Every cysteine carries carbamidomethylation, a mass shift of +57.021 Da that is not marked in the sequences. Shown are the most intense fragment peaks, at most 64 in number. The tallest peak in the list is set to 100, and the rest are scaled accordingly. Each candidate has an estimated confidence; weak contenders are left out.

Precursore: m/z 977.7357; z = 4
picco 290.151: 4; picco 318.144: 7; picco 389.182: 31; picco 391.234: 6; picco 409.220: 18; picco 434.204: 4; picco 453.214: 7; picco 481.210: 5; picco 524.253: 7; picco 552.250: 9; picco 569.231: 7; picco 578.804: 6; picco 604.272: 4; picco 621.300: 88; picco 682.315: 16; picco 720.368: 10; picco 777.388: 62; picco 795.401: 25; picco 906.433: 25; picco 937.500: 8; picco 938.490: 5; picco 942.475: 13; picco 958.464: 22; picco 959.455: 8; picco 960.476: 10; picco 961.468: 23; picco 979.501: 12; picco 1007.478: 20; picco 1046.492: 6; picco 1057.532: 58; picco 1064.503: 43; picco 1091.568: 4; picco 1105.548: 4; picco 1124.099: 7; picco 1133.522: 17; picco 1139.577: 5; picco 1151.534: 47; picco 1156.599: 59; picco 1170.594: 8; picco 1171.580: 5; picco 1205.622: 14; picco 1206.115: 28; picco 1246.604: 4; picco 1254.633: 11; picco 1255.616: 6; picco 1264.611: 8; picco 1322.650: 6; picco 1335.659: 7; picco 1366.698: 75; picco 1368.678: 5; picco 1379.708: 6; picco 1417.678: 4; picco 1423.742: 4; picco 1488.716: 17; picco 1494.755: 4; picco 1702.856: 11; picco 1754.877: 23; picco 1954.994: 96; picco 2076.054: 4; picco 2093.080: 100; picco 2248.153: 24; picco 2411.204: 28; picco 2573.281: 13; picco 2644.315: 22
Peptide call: DTTHNLLYVVPTNPHPPPVPGYYALSGTEGVPDAYR (99%)
Share of listed intensity explained: 62% | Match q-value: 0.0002 | Protein match: Uncharacterized protein (SMACR_03254, A0A8S8ZY06) | Protein positions: 72-107 | Organism: Sordaria macrospora | Residues whose order the peaks leave open: D1-N5, P11-H15, P16-V19, P20-Y22, A34-R36
Annotation:
- 318.14: int. PGY
- 391.23: int. PPPV
- 409.22: y3
- 481.21: int. PGYY
- 524.25: y4
- 569.23: b5
- 578.80: b10²⁺
- 604.27: y5-NH3
- 621.30: y5
- 682.32: b6
- 720.37: y6
- 777.39: y7
- 795.40: b7
- 906.43: y8
- 958.46: b8
- 1007.48: y9
- 1046.49: y10-H2O
- 1057.53: b9
- 1064.50: y10
- 1133.52: y11-H2O
- 1139.58: b10-NH3
- 1151.53: y11
- 1156.60: b10
- 1205.62: b22²⁺
- 1206.12: b22²⁺+i
- 1246.60: y12-H2O
- 1264.61: y12
- 1335.66: y13
- 1702.86: b15
- 2076.05: b19-NH3
- 2093.08: b19
- 2573.28: b23
- 2644.32: b24

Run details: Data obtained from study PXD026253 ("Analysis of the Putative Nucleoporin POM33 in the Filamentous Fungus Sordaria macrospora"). Material from Sordaria macrospora was analysed. Sample details: material: mycelium; medium: biomalt maize medium (BMM), liquid; time: 3 days growth; extract: anti-TagRFP-T pulldown, in-gel tryptic digest. The proteins were cleaved with trypsin. The instrument used was Q Exactive HF. Peaks come from MaxQuant's processed lists, in which most multiply charged fragments are given as 1+.